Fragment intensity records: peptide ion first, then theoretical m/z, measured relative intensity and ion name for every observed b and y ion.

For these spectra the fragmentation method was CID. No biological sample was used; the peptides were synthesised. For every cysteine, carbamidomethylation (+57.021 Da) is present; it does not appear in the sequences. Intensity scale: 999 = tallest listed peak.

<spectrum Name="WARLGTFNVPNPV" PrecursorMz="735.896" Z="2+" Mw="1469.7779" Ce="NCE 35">
<productMz>215.14 329.18 414.22 426.23 523.28 525.30 527.31 571.81 584.33 607.34 628.83 639.35 677.36 685.38 786.41 832.45 944.48 946.49 1045.56 1057.57 1142.61 1213.67 1256.65</productMz>
<ab>110 10 30 380 10 50 20 20 20 10 100 40 40 30 20 50 10 80 999 30 20 20 300</ab>
<annotation>"y_2" "y_3" "b_3" "y_4" "b_9++" "y_5" "b_4" "b_10++" "b_5" "y_11++" "b_11++" "y_6" "b_12++" "b_6" "y_7" "b_7" "y_9" "b_8" "b_9" "y_10" "b_10" "y_11" "b_11"</annotation>
</spectrum>

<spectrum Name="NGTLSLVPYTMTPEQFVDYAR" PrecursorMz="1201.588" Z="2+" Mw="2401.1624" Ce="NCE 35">
<productMz>524.25 586.32 623.31 685.39 770.38 859.40 908.93 1046.55 1124.54 1177.59 1225.58 1278.64 1356.63 1457.67 1620.74 1717.79 1816.86</productMz>
<ab>10 10 20 90 10 30 20 20 150 30 90 40 50 50 20 999 80</ab>
<annotation>"y_4" "b_6" "y_5" "b_7" "y_6" "y_14++" "y_15++" "b_10" "y_9" "b_11" "y_10" "b_12" "y_11" "y_12" "y_13" "y_14" "y_15"</annotation>
</spectrum>

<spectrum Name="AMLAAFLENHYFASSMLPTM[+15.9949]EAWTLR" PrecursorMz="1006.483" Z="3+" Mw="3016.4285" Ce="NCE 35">
<productMz>389.25 560.78 575.33 605.31 617.32 631.31 646.37 682.84 704.84 718.40 726.35 740.36 769.87 775.41 783.87 805.39 827.39 847.44 878.92 892.91 922.45 949.45 960.46 961.48 997.98 1023.49 1086.01 1098.54 1120.55 1122.02 1150.53 1186.54 1207.07 1222.06 1233.63 1261.60 1280.60 1315.10 1316.12 1351.64 1364.67 1365.62 1408.67 1422.17 1479.71 1566.74 1653.77 1784.81 1897.90</productMz>
<ab>80 160 100 10 110 10 40 30 70 20 20 130 30 70 70 50 80 20 20 100 30 400 20 30 40 30 20 10 999 130 10 30 20 200 200 30 20 250 90 10 40 80 80 110 60 20 20 40 90</ab>
<annotation>"y_3" "y_9++" "y_4" "b_6" "y_10++" "b_11++" "y_5" "y_11++" "b_12++" "b_7" "y_12++" "b_13++" "y_13++" "y_6" "b_14++" "y_14++" "b_15++" "b_8" "y_15++" "b_16++" "y_7" "b_17++" "y_16++" "b_9" "b_18++" "y_8" "y_18++" "b_10" "y_9" "b_20++" "y_19++" "b_21++" "y_20++" "b_22++" "y_10" "b_11" "y_21++" "b_23++" "y_22++" "y_23++" "y_11" "b_24++" "b_12" "b_25++" "b_13" "b_14" "b_15" "b_16" "b_17"</annotation>
</spectrum>

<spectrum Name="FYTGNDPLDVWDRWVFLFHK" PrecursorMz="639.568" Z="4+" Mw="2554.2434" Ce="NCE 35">
<productMz>284.17 311.14 412.19 431.24 549.95 620.00 624.34 691.39 715.36 717.38 766.91 803.72 824.43 929.49 1006.47</productMz>
<ab>125 312 62 62 62 624 125 187 437 624 312 187 999 187 62</ab>
<annotation>"y_2" "b_2" "b_3" "y_3" "y_12+++" "y_14+++" "y_9++" "y_5" "y_17+++" "y_10++" "y_11++" "b_19+++" "y_12++" "y_14++" "b_16++"</annotation>
</spectrum>

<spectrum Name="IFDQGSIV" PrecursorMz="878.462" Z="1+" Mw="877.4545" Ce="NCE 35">
<productMz>376.19 503.28 504.25 561.27 618.31 648.30 761.38 765.38</productMz>
<ab>30 60 50 40 80 180 999 10</ab>
<annotation>"b_3" "y_5" "b_4" "b_5" "y_6" "b_6" "b_7" "y_7"</annotation>
</spectrum>

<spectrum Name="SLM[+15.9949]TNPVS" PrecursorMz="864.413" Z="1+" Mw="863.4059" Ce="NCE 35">
<productMz>302.17 348.16 416.21 449.21 517.26 563.25 660.30 664.30 759.37</productMz>
<ab>70 140 60 50 110 879 90 130 999</ab>
<annotation>"y_3" "b_3" "y_4" "b_4" "y_5" "b_5" "b_6" "y_6" "b_7"</annotation>
</spectrum>

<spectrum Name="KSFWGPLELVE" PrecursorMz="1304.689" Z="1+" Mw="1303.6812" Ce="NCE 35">
<productMz>549.28 606.30 699.39 756.41 816.44 942.49 945.48 1058.57 1089.56 1157.64 1176.59</productMz>
<ab>20 40 50 70 80 130 280 460 40 999 20</ab>
<annotation>"b_4" "b_5" "y_6" "y_7" "b_7" "y_8" "b_8" "b_9" "y_9" "b_10" "y_10"</annotation>
</spectrum>

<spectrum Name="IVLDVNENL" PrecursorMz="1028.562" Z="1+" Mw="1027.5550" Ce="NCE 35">
<productMz>326.24 375.19 441.27 489.23 540.34 588.30 654.38 703.33 783.42 816.41 897.47 915.48</productMz>
<ab>10 50 180 200 320 140 180 180 999 480 589 10</ab>
<annotation>"b_3" "y_3" "b_4" "y_4" "b_5" "y_5" "b_6" "y_6" "b_7" "y_7" "b_8" "y_8"</annotation>
</spectrum>

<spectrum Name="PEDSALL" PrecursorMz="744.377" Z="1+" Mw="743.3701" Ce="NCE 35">
<productMz>227.10 342.13 403.26 429.16 500.20 518.28 613.28 647.32</productMz>
<ab>60 679 20 130 460 10 999 40</ab>
<annotation>"b_2" "b_3" "y_4" "b_4" "b_5" "y_5" "b_6" "y_6"</annotation>
</spectrum>

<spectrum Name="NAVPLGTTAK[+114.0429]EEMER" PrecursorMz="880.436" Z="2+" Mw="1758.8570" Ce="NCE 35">
<productMz>285.16 435.20 564.24 633.29 653.36 689.84 693.29 738.36 754.41 787.90 793.38 823.41 825.45 935.43 1006.46 1067.58 1107.51 1196.63 1208.56 1265.58 1475.72 1585.75</productMz>
<ab>40 20 20 20 10 10 40 999 10 150 20 80 10 20 20 10 30 10 20 40 300 10</ab>
<annotation>"b_3" "y_3" "y_4" "y_10++" "b_7" "y_11++" "y_5" "y_12++" "b_8" "y_13++" "b_14++" "y_14++" "b_9" "y_6" "y_7" "b_10" "y_8" "b_11" "y_9" "y_10" "y_12" "b_14"</annotation>
</spectrum>

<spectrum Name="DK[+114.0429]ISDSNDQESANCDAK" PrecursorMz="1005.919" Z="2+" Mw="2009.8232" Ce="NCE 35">
<productMz>333.18 358.17 471.26 493.21 558.29 559.24 607.25 673.32 678.29 759.82 760.35 765.32 770.79 827.34 839.83 874.39 894.36 897.35 932.87 948.41 989.42 1022.42 1117.48 1137.45 1246.52 1251.49 1333.55 1338.52 1404.59 1453.55 1518.63 1540.58 1653.67 1678.66 1793.69 1864.72</productMz>
<ab>60 140 440 150 120 30 390 290 300 10 90 809 10 40 30 110 320 30 70 280 330 280 160 270 370 240 120 699 220 300 120 999 410 50 260 40</ab>
<annotation>"y_3" "b_2" "b_3" "y_4" "b_4" "b_9++" "y_5" "b_5" "y_6" "b_13++" "b_6" "y_7" "y_14++" "y_15++" "b_14++" "b_7" "y_8" "b_15++" "b_16++" "y_16++" "b_8" "y_9" "b_9" "y_10" "b_10" "y_11" "b_11" "y_12" "b_12" "y_13" "b_13" "y_14" "y_15" "b_14" "b_15" "b_16"</annotation>
</spectrum>

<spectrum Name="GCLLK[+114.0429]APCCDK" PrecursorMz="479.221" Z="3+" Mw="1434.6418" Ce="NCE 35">
<productMz>147.11 218.06 331.14 340.13 343.69 375.65 379.20 422.17 427.73 444.23 496.72 507.75 553.26 582.20 587.76 609.80 645.28 679.25 686.37 750.29 757.40</productMz>
<ab>20 140 130 410 30 170 120 160 40 150 270 10 579 40 20 999 20 430 70 70 140</ab>
<annotation>"y_1" "b_2" "b_3" "y_5++" "b_5++" "y_6++" "b_6++" "y_3" "b_7++" "b_4" "y_7++" "b_8++" "y_8++" "y_4" "b_9++" "y_9++" "b_10++" "y_5" "b_5" "y_6" "b_6"</annotation>
</spectrum>